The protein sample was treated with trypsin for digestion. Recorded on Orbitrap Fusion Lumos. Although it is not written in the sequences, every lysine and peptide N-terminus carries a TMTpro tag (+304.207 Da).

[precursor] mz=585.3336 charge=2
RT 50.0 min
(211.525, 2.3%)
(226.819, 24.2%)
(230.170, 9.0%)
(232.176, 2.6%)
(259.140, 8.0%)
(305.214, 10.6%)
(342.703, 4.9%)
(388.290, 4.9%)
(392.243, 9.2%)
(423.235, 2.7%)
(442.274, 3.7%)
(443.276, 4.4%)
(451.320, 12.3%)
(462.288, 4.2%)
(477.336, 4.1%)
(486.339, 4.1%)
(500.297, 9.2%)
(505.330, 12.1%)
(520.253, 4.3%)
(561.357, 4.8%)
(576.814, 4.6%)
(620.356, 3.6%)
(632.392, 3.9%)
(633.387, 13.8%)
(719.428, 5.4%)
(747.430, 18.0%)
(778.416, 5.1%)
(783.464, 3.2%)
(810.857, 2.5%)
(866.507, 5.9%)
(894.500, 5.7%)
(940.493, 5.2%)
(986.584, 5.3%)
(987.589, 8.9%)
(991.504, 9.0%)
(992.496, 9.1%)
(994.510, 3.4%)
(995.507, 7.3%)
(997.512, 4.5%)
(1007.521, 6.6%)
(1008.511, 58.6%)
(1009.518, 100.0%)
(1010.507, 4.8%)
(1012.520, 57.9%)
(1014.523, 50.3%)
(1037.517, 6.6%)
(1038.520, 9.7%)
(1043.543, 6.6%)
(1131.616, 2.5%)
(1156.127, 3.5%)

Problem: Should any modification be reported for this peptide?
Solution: No.

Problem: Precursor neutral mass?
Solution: Neutral mass: 1168.653 Da; formula: (m/z − 1.00728) × 2.

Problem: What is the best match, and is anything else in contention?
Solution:
1) SLQNFTR | 95%

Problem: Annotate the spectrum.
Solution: y2-NH3 259.140, intact tag 305.214, b1 392.243, y3 423.235, a2 477.336, b2 505.330, y4-NH3 520.253, p-NH3²⁺ 576.814, b3 633.387, b4 747.430, y6 778.416, a5 866.507, b5 894.500

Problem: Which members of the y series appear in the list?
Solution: y3 and y6.

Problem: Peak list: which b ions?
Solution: b1, b2, b3, b4 and b5.

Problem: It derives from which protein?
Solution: Uncharacterized protein (Bd3599, Q6MHF0), residues 302 to 308.